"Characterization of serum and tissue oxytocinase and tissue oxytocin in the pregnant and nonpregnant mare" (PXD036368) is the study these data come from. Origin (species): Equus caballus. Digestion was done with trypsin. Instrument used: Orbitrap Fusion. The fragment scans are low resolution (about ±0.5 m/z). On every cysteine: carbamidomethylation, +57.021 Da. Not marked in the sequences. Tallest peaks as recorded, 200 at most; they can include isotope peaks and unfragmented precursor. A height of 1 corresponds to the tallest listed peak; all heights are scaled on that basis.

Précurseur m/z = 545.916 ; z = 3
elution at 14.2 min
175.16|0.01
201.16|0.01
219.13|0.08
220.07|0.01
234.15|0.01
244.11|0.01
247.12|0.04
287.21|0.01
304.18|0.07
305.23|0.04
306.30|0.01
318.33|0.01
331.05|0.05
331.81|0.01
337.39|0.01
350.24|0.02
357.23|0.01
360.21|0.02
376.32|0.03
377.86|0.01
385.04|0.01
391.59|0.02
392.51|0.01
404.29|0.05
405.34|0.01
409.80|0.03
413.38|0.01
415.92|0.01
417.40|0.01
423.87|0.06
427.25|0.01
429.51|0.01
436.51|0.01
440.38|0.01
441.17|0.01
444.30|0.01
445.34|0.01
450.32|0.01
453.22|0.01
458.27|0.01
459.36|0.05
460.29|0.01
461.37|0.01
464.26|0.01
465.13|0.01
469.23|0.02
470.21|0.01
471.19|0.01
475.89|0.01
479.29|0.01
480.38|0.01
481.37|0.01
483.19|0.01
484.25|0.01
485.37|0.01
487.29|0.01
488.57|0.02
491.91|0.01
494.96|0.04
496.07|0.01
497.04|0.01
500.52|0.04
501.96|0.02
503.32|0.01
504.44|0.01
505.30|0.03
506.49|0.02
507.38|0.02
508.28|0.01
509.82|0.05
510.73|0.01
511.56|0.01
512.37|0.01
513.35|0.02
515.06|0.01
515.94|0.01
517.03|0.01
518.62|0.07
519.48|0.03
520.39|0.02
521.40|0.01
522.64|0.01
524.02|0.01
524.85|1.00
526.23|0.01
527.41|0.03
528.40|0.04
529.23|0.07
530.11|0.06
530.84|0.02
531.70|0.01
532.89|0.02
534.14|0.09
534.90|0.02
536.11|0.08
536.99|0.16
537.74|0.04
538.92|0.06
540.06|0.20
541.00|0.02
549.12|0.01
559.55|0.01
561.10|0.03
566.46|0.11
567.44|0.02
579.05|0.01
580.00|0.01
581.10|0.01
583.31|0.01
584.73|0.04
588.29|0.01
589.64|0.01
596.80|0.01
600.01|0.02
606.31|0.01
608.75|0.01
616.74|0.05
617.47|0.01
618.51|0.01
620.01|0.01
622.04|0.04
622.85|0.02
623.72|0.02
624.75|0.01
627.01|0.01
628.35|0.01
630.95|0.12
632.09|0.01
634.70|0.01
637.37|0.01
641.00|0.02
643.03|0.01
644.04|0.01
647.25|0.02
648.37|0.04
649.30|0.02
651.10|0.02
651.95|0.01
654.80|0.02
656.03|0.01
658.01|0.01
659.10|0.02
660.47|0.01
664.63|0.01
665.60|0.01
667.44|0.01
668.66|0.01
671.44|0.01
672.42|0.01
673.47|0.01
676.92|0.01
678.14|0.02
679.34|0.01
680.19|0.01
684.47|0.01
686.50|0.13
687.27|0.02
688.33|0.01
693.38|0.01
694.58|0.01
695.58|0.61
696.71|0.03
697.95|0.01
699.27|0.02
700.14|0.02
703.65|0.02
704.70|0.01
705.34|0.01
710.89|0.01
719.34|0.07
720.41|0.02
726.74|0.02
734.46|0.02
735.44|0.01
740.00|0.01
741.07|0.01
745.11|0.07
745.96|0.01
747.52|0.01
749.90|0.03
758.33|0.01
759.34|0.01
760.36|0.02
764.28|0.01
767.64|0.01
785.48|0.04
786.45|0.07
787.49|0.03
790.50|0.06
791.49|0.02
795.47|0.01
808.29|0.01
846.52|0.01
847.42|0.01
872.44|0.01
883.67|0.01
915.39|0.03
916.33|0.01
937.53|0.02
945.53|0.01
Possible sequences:
- M(ox)VEEGHFAAEDVASK, probability 99%
Elemental formula: C69H106N18O26S
Observed mass: 1634.726 Da
Order not shown by the fragments: M1-V2, G5-H6, E10-D11, V12-K15
Interpreted peaks: a2 = 219.13, b2 = 247.12, b3 = 376.32, y4 = 404.29, y4 isotope = 405.34, b7(2+) = 423.87, b8(2+) = 459.36, b4 = 505.30, a5 = 534.14, parent-H2O(3+) = 540.06, y11(2+) = 566.46, b11(2+) = 616.74, y12(2+) = 630.95, y6 = 648.37, y6 isotope = 649.30, y13-H2O(2+) = 686.50, y13(2+) = 695.58, b6 = 699.27, y7 = 719.34, y7 isotope = 720.41, y8 = 790.50, y8 isotope = 791.49, y9 = 937.53